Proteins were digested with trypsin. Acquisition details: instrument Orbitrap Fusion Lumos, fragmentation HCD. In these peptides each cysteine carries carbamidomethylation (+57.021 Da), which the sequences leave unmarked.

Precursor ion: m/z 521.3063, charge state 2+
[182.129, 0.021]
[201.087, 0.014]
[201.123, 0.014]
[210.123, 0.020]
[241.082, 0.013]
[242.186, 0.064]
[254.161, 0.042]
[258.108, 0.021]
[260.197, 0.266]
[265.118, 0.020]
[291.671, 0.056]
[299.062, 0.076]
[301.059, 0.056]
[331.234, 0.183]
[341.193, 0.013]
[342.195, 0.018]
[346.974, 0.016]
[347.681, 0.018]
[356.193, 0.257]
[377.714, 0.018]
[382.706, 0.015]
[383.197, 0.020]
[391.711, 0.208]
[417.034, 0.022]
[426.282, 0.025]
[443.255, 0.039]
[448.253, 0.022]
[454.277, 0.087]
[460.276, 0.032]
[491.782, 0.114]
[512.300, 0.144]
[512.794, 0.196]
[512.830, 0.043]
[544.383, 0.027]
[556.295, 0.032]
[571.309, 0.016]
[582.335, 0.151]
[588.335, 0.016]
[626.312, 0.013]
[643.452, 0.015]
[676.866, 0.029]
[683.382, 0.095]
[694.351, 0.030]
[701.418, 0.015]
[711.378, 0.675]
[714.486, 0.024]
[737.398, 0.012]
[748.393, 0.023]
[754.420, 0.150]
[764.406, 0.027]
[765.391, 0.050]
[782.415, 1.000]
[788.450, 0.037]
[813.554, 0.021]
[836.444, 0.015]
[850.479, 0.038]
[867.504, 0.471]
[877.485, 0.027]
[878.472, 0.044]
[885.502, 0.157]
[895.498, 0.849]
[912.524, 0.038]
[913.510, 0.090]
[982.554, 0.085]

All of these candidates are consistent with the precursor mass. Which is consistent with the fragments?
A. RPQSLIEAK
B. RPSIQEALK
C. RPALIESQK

Answer: B
Tally of matched b and y ions: 9 for A, 19 for B and 6 for C.

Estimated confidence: 99%
Fragment matches: internal-EA at 201.087 | internal-SI at 201.123 | y2-H2O at 242.186 | b2 at 254.161 | internal-QE at 258.108 | y2 at 260.197 | b5++ at 291.671 | y3 at 331.234 | b3 at 341.193 | b6-NH3++ at 347.681 | b6++ at 356.193 | b7-H2O++ at 382.706 | b7-NH3++ at 383.197 | b7++ at 391.711 | a4 at 426.282 | y8++ at 443.255 | b8++ at 448.253 | b4 at 454.277 | y4 at 460.276 | prec-H2O++ at 512.300 | prec-NH3++ at 512.794 | y5-NH3 at 571.309 | b5 at 582.335 | y5 at 588.335 | internal-PSIQEA at 626.312 | a6 at 683.382 | b6-NH3 at 694.351 | y6 at 701.418 | b6 at 711.378 | a7 at 754.420 | b7-H2O at 764.406 | b7-NH3 at 765.391 | b7 at 782.415 | y7 at 788.450 | a8 at 867.504 | b8-H2O at 877.485 | b8-NH3 at 878.472 | y8 at 885.502 | b8 at 895.498